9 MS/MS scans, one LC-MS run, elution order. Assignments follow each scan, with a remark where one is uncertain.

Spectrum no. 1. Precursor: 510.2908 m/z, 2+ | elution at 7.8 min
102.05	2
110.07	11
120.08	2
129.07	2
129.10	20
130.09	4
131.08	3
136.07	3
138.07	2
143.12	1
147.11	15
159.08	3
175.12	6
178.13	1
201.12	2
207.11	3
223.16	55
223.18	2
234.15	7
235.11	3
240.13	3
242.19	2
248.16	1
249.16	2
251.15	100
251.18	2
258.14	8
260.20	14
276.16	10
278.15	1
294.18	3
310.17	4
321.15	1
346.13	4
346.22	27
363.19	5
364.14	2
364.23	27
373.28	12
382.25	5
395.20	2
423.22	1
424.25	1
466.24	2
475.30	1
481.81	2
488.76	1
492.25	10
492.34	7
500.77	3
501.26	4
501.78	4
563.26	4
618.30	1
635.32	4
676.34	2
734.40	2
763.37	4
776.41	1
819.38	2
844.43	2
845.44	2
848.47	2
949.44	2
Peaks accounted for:
y1: 175.12
parent-17^2+: 501.78
y5: 635.32
y6: 734.40
b8: 845.44
y7^2+: 424.25
y5-17: 618.30
b8^2+: 423.22
Candidate sequences:
  TALVTGC[+71.0371]KR (probable, 85%)

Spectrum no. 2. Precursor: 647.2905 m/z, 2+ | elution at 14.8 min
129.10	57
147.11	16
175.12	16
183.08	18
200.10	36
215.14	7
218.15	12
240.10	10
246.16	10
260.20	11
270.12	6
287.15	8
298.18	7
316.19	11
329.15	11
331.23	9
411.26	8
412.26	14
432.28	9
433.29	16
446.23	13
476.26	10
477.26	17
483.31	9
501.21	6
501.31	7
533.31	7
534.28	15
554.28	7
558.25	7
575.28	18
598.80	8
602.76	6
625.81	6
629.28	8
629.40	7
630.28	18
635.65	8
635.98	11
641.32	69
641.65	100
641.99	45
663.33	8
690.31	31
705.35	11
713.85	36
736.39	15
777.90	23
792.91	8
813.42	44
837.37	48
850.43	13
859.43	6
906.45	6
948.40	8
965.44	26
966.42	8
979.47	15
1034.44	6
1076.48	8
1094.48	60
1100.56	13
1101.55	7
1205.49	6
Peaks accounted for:
y9: 1094.48
y7: 837.37
b2: 200.10
y6: 690.31
y8: 965.44
y5: 575.28
b2-17: 183.08
y1: 175.12
y4: 446.23
b3: 329.15
y2: 246.16
y5-17: 558.25
Candidate sequences:
  AQEQFDEAEAR (confident, 99%)
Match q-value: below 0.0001
Looks chimeric with: GEKENPYTDLK, 2+, precursor 647.32. Ions: y1 147.11, y2 260.20, y6 736.39, y7 850.43, y8 979.47, b9 1034.44

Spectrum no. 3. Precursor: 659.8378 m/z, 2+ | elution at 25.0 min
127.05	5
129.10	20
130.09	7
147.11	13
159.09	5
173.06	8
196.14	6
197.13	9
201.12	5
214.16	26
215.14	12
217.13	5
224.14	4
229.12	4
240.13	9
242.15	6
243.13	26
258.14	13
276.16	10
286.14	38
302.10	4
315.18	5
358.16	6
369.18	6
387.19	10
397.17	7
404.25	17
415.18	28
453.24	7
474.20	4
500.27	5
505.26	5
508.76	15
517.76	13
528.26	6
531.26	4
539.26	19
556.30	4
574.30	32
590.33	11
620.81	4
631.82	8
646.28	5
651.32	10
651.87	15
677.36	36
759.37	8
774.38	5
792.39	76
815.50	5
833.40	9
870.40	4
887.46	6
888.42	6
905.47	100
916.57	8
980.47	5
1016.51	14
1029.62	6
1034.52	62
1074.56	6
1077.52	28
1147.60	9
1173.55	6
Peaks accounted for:
y10: 1077.52
a2: 214.16
y1-18: 129.10
y10^2+: 539.26
y1: 147.11
parent-17^2+: 651.32
y8: 833.40
y1-17: 130.09
b2: 242.15
y9: 980.47
y2-17: 201.12
y5: 505.26
b2-18: 224.14
Candidate sequences:
  QIPFNDVSAEAK (probable, 85%)
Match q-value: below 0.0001

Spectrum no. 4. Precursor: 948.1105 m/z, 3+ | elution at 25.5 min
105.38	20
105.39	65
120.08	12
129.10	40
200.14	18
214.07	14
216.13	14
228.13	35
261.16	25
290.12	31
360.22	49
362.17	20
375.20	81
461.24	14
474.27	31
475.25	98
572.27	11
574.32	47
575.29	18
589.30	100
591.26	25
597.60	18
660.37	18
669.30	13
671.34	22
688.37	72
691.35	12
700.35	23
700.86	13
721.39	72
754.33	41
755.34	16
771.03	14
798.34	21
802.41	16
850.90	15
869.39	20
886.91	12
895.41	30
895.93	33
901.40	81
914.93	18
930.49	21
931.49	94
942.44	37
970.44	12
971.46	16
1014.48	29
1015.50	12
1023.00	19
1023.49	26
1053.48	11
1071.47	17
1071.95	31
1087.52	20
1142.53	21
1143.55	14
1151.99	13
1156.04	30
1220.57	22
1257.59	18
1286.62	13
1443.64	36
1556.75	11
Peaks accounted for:
y6: 901.40
y5: 754.33
parent-17^3+: 942.44
y11: 1443.64
b3: 290.12
y19^2+: 1156.04
y7: 1014.48
y17^2+ isotope: 1023.49
y4: 591.26
b13^2+: 700.35
y20^2+: 1220.57
y8: 1142.53
b7: 798.34
b8: 869.39
y18^2+: 1087.52
y17^2+: 1023.00
b17^2+: 914.93
y9: 1257.59
b10: 1071.47
b18^2+: 971.46
b16^2+: 850.90
b6: 669.30
b12: 1286.62
b13-18^2+: 691.35
b9: 970.44
immonium F: 120.08
b10-18: 1053.48
Candidate sequences:
  SAMIEHEATTSKIGEDQIFYC[+71.0371]NQR (probable, 90%)

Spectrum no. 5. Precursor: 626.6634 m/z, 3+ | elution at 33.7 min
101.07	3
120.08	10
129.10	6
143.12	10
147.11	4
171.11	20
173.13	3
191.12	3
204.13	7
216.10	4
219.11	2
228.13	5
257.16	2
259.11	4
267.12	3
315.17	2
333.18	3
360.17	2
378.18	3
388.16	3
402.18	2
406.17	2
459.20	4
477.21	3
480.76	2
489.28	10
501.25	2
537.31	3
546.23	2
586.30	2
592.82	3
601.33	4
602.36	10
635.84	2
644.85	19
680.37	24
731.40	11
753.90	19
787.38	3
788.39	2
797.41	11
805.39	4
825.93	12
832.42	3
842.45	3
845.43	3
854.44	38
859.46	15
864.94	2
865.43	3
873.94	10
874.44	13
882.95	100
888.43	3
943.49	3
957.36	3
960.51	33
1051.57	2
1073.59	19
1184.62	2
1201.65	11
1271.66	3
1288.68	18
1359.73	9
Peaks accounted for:
y17^2+: 882.95
y16^2+: 854.44
y8: 960.51
y12^2+: 680.37
b2: 171.11
y9: 1073.59
y11^2+: 644.85
y13^2+: 753.90
y11: 1288.68
y7: 859.46
y17-17^2+: 874.44
y15^2+: 825.93
y14^2+: 797.41
y6: 731.40
y10: 1201.65
a2: 143.12
y17-18^2+: 873.94
y5: 602.36
y4: 489.28
immonium F: 120.08
y12: 1359.73
y2: 204.13
y1-18: 129.10
b3: 228.13
b9: 805.39
int SQ: 216.10
y10^2+: 601.33
int GGGS: 259.11
y1: 147.11
y16-18^2+: 845.43
b9-18: 787.38
int FA-28: 191.12
y3: 333.18
y10-17^2+: 592.82
immonium Q: 101.07
y11-17: 1271.66
y8-17: 943.49
int FA: 219.11
y11-18^2+: 635.84
b6-18: 501.25
y3-18: 315.17
y10-17: 1184.62
y8^2+: 480.76
Candidate sequences:
  LGGGSFASQLTQELREGK (confident, 99%)
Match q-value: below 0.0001

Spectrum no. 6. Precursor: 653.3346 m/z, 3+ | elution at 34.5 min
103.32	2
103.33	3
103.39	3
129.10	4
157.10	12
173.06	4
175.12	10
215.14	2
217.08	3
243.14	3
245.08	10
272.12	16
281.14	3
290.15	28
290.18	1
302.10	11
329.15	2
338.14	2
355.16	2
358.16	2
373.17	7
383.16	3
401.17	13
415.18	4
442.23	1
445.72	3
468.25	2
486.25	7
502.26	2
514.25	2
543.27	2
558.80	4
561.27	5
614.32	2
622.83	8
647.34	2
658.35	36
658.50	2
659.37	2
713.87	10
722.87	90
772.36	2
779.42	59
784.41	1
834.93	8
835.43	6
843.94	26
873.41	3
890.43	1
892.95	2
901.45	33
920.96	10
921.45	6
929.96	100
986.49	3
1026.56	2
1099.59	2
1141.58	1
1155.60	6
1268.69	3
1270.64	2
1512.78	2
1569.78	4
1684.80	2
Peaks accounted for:
y16^2+: 929.96
y12^2+: 722.87
y13^2+: 779.42
y11^2+: 658.35
y15^2+: 901.45
y2: 290.15
y14^2+: 843.94
b3: 272.12
b4: 401.17
b2: 157.10
int GDE: 302.10
y12-18^2+: 713.87
y1: 175.12
y16-18^2+: 920.96
int DE: 245.08
y10^2+: 622.83
b15^2+: 834.93
a5: 486.25
a4: 373.17
y16-17^2+: 921.45
y14-17^2+: 835.43
y4: 561.27
y9^2+: 558.80
a2: 129.10
int GD: 173.06
int GDEI: 415.18
int EI: 243.14
y7-17: 873.41
y8-17: 986.49
b4-18: 383.16
int DE-28: 217.08
y4^2+: 281.14
y7^2+: 445.72
y8^2+: 502.26
y4-18: 543.27
int EAQ: 329.15
b5: 514.25
y10-17^2+: 614.32
y15-17^2+: 892.95
int DEI: 358.16
int LT: 215.14
parent-18^3+: 647.34
y6-17: 772.36
int IEAQ: 442.23
y7: 890.43
Candidate sequences:
  VGDEIEAQILTLDRDDR (confident, 99%)
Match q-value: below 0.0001

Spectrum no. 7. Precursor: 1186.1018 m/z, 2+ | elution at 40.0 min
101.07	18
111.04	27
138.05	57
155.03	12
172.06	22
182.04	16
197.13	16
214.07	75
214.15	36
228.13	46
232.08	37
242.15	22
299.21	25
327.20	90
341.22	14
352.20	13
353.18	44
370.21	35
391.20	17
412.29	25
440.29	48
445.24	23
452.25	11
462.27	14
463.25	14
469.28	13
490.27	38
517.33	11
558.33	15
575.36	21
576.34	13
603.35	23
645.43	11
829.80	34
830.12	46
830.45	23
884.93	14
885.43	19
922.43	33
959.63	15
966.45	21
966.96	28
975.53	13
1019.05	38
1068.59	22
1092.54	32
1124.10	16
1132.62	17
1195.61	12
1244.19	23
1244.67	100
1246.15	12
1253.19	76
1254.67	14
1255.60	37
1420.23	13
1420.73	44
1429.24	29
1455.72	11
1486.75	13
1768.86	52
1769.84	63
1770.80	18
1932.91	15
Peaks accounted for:
b4: 327.20
y16: 1768.86
b5: 440.29
b3: 228.13
y11: 1255.60
y8: 922.43
y10: 1092.54
y17^2+ isotope: 966.96
a4: 299.21
a5: 412.29
b6: 603.35
y4-18: 445.24
y17^2+: 966.45
a6: 575.36
y16^2+ isotope: 885.43
int YGLG: 391.20
y5-18: 558.33
y4: 463.25
y16^2+: 884.93
y13: 1455.72
Candidate sequences:
  GGLVIYPTDTVYGLGC[+71.0371]DITNTK (probable, 90%)

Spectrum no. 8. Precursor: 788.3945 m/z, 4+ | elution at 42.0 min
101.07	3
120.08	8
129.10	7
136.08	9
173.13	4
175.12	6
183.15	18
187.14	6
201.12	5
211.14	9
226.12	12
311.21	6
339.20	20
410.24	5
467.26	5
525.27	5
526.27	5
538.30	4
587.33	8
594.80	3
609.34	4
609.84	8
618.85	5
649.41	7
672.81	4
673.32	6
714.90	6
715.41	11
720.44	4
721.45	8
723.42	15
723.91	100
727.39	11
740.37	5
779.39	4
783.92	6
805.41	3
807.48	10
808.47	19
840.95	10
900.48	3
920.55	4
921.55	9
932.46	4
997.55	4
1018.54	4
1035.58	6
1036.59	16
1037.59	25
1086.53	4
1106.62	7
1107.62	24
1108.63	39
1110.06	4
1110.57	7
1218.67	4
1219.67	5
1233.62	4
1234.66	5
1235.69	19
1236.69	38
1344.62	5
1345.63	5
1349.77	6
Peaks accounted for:
y12^2+: 727.39
y14^2+: 840.95
immonium Y: 136.08
immonium F: 120.08
y18^2+ isotope: 1110.57
y1: 175.12
y13^2+: 783.92
y18^3+: 740.37
b8: 932.46
y18^2+: 1110.06
y8: 997.55
Candidate sequences:
  MKPDLFEAPDYYNIDDLLSEEHKLVR (possible, 60%)
Looks chimeric with: GAPIQADLSATFLLR, 2+, precursor 786.94. Ions: b3 226.12, b4 339.20, b5 467.26, b6 538.30, y5 649.41, y6 720.44, y7 807.48, y9 1035.58, y10 1106.62

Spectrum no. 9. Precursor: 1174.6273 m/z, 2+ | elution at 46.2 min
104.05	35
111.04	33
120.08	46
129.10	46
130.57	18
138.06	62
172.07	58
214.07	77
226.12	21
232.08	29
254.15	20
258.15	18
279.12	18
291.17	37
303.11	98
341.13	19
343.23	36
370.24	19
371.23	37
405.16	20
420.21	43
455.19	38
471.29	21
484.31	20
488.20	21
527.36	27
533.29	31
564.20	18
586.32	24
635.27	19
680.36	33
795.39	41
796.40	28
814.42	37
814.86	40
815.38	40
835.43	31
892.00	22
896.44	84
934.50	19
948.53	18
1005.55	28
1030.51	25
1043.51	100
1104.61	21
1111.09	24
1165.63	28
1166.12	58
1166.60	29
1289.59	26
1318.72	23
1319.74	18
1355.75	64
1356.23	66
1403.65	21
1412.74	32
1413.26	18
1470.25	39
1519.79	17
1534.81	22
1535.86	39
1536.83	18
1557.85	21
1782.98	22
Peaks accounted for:
parent-17^2+: 1166.12
y1-18: 129.10
b8: 814.42
y5: 533.29
y7: 835.43
y9: 1005.55
b8-18: 796.40
parent-18^2+: 1165.63
b10: 1030.51
b6: 586.32
y12: 1318.72
y14: 1534.81
b5: 471.29
y10: 1104.61
b4: 370.24
y8: 934.50
Candidate sequences:
  AGKLTDEVTDTLVAVC[+71.0371]KDLSAK (probable, 90%)

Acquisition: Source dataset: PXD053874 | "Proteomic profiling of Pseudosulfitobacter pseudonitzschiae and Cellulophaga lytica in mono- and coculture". The study covers Cellulophaga lytica and Pseudosulfitobacter pseudonitzschiae. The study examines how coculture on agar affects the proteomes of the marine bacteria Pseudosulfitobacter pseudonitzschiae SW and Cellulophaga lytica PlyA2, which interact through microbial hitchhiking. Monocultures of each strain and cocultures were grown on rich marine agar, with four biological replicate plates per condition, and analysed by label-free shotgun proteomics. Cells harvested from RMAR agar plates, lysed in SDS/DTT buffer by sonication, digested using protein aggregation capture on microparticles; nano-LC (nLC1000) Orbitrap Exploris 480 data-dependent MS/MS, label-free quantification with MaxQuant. The sample: material: cells from agar colonies; medium: RMAR agar (1.2% agar). The protein sample was treated with trypsin for digestion. How were the spectra acquired? On Orbitrap Exploris 480, using HCD.